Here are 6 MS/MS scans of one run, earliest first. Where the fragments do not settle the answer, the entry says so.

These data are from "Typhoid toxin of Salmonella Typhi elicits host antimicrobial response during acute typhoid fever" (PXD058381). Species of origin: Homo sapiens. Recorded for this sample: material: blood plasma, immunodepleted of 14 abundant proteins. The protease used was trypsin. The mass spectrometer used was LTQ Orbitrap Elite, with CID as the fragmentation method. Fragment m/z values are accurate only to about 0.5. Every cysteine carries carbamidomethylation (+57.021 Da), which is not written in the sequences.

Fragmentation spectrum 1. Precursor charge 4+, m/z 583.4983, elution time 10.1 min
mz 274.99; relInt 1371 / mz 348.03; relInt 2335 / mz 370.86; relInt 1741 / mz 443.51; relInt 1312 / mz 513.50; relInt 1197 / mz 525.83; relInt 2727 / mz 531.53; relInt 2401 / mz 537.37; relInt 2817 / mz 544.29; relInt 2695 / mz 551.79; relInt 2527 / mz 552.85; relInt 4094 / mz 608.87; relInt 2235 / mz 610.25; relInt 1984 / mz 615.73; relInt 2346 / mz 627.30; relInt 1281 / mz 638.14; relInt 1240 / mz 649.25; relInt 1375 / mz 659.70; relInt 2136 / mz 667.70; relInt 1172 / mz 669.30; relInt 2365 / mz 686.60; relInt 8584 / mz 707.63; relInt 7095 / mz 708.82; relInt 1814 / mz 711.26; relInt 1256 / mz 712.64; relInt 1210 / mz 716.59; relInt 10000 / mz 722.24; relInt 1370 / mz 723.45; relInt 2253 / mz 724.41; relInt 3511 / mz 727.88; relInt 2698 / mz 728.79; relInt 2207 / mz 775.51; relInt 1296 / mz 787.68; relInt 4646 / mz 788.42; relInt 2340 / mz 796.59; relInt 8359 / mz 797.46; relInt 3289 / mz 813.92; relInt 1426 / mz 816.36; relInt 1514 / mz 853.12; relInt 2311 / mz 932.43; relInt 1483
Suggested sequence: CNGHASLCNTNTGKCFCTTK
Match probability: 99%
Precursor mass error: -0.8 ppm | Explained intensity: 49% | Species: Homo sapiens | Neutral mass: 2329.964 Da | Stretches of unproven order: G3-S6, T12-K14, C15-K20
Fragment matches: [(816.36, "y6"), (551.79, "y9(2+)"), (608.87, "y10(2+)"), (659.70, "y11(2+)"), (716.59, "y12(2+)"), (796.59, "y13(2+)"), (531.53, "y13(3+)"), (853.12, "y14(2+)"), (686.60, "y18(3+)"), (724.41, "y19(3+)"), (274.99, "b2"), (627.30, "b6"), (370.86, "b7(2+)"), (610.25, "b6-NH3"), (722.24, "b7-H2O"), (615.73, "b11(2+) or y16-H2O(3+)")]

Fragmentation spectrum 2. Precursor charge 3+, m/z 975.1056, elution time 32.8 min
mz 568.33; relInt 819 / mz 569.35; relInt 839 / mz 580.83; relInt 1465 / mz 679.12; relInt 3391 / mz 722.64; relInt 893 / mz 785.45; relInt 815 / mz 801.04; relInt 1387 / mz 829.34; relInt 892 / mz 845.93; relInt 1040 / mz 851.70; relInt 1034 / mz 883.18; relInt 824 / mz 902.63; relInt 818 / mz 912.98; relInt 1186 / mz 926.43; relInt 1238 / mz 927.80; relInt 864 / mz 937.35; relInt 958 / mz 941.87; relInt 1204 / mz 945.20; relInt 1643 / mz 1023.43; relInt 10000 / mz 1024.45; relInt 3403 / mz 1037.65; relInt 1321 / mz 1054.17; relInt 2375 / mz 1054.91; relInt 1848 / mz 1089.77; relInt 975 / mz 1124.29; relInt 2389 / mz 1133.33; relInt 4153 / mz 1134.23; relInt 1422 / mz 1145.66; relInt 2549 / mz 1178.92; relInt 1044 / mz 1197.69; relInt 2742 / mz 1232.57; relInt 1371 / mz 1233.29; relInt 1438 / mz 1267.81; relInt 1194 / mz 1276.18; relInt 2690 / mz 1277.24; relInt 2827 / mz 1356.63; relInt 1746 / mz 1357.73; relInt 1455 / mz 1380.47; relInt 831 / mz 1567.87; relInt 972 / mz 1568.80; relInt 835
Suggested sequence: TSALSAKSCESNSPFPVHPGTAECCTK
Match probability: 90%
Precursor mass error: +0.1 ppm | Explained intensity: 56% | Species: Homo sapiens | Neutral mass: 2922.295 Da | Stretches of unproven order: T1-L4, A6-K7, C9-E10, S11-S13, P14-F15, P16-V17, G20-E23, C24-K27
Fragment matches: [(568.33, "y4"), (926.43, "y8"), (1023.43, "y9"), (580.83, "y10(2+)"), (1356.63, "y12"), (679.12, "y12(2+)"), (801.04, "y14(2+)"), (945.20, "y17(2+)"), (1089.77, "y19(2+)"), (1133.33, "y20(2+)"), (1232.57, "y22(2+)"), (1276.18, "y23(2+)"), (1567.87, "b15"), (1178.92, "b23(2+)"), (941.87, "b18-H2O(2+) or y26(3+)"), (1024.45, "y9 M+1"), (1357.73, "y12 M+1"), (1568.80, "b15 M+1")]

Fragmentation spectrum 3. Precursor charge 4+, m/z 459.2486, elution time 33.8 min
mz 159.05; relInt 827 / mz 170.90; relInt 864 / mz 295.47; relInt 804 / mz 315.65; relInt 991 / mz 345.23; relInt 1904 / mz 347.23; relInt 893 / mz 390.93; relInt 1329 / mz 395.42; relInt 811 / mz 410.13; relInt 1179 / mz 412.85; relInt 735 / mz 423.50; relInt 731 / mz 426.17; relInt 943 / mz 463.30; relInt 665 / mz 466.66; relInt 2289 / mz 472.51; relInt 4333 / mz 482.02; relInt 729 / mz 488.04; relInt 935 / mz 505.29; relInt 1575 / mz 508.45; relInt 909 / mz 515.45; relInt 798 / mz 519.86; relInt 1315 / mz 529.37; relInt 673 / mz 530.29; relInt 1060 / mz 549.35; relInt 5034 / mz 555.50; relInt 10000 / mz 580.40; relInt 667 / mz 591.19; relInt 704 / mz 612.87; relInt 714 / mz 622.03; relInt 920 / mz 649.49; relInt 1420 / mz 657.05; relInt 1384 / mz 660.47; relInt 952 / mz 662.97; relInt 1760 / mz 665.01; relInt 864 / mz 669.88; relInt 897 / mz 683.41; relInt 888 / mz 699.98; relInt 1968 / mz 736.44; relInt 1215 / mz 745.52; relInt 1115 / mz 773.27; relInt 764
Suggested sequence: GLGKLHSLHLEGSCLGR
Match probability: 90%
Precursor mass error: -1.4 ppm | Explained intensity: 46% | Species: Homo sapiens | Neutral mass: 1832.965 Da | Stretches of unproven order: G1-L2, G3-L5, H6-H9, L10-E11, L15-R17
Fragment matches: [(345.23, "y3"), (505.29, "y4"), (649.49, "y6"), (683.41, "y12(2+)"), (555.50, "y15(3+)"), (472.51, "b9(2+)"), (622.03, "b12(2+)"), (745.52, "b14(2+)"), (463.30, "b9-H2O(2+)"), (519.86, "b10-H2O(2+)"), (612.87, "b12-H2O(2+)"), (736.44, "b14-H2O(2+)"), (347.23, "b7(2+) or b10-H2O(3+)")]

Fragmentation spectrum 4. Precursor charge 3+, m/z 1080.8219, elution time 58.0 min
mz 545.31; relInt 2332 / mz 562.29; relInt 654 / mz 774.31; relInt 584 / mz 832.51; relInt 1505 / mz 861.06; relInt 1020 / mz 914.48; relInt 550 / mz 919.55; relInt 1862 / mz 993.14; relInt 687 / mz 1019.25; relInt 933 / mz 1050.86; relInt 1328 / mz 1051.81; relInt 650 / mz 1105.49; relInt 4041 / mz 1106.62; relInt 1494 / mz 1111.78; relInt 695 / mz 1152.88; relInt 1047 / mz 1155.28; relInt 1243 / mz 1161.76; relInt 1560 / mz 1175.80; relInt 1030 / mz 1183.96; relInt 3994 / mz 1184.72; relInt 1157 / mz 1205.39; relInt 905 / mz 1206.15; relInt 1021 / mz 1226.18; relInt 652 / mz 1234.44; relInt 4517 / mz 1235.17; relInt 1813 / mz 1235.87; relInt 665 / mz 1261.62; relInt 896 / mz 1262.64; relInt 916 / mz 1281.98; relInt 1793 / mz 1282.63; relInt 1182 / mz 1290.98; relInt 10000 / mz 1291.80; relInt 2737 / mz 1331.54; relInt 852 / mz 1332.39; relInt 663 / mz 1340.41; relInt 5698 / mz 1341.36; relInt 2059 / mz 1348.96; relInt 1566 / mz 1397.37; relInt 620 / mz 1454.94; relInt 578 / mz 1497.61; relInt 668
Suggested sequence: CSSNLVLTGSSERECQGNGVWSGTEPICR
Match probability: 99%
Precursor mass error: +1.4 ppm | Explained intensity: 68% | Species: Homo sapiens | Neutral mass: 3239.444 Da | Stretches of unproven order: C1-S2, S3-L5, S11-N18, G23-E25, P26-R29
Fragment matches: [(545.31, "y4"), (832.51, "y7"), (919.55, "y8"), (1105.49, "y9"), (1261.62, "y11"), (1111.78, "y19(2+)"), (1155.28, "y20(2+)"), (1183.96, "y21(2+)"), (1234.44, "y22(2+)"), (1290.98, "y23(2+)"), (1340.41, "y24(2+)"), (1497.61, "y27(2+)"), (562.29, "b5"), (774.31, "b7"), (1019.25, "b19(2+)"), (1161.76, "b21(2+)"), (1205.39, "b22(2+)"), (1348.96, "b25(2+)"), (914.48, "b9-H2O"), (861.06, "y15(2+) or y23(3+)"), (1152.88, "b21-H2O(2+) or b21-NH3(2+)")]

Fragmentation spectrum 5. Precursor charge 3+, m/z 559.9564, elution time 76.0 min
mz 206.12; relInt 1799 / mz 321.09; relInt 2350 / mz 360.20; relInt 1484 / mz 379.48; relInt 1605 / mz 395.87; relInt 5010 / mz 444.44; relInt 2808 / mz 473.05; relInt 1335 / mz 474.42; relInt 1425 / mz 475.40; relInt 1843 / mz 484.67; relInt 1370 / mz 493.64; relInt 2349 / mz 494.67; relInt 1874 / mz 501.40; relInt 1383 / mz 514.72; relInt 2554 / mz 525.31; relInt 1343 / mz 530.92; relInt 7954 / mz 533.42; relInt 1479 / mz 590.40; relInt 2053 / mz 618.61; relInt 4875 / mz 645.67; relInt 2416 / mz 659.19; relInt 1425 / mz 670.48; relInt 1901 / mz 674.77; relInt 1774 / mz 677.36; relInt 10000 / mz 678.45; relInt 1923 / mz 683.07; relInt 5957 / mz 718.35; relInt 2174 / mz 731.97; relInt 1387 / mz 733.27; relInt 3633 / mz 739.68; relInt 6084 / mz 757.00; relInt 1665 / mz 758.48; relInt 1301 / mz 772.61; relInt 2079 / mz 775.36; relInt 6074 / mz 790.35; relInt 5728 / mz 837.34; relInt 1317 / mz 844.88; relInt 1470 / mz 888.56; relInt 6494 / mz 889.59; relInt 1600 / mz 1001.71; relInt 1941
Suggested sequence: MPMGLSTGIISDSQIK
Match probability: 99%
Precursor mass error: -0.2 ppm | Explained intensity: 41% | Species: Homo sapiens | Neutral mass: 1676.847 Da | Stretches of unproven order: M1-M3, G4-T7, S13-K16
Fragment matches: [(475.40, "y4"), (590.40, "y5"), (677.36, "y6"), (790.35, "y7"), (395.87, "y7(2+)"), (360.20, "b3"), (718.35, "b7"), (775.36, "b8"), (888.56, "b9"), (1001.71, "b10"), (501.40, "b10(2+)"), (678.45, "y6 M+1"), (889.59, "b9 M+1")]

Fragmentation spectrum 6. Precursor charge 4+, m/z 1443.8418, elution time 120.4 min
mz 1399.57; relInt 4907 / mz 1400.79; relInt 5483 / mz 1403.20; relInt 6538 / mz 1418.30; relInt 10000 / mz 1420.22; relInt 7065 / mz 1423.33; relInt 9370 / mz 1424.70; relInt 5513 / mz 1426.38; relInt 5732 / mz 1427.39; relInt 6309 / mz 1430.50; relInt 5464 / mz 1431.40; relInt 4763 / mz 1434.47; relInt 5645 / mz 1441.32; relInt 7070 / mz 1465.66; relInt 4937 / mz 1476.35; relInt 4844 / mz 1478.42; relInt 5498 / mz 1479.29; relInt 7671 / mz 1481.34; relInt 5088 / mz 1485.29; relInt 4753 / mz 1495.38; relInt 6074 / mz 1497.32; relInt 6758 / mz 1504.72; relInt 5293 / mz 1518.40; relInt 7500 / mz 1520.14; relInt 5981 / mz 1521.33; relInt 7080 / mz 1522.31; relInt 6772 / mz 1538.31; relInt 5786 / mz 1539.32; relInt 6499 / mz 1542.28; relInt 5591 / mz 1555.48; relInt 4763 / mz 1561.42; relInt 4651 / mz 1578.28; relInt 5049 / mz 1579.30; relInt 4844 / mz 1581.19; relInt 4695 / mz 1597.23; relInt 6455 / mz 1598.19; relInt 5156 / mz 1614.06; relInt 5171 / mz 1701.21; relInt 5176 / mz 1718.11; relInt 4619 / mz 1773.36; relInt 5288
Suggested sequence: unassigned
Neutral mass: 5771.338 Da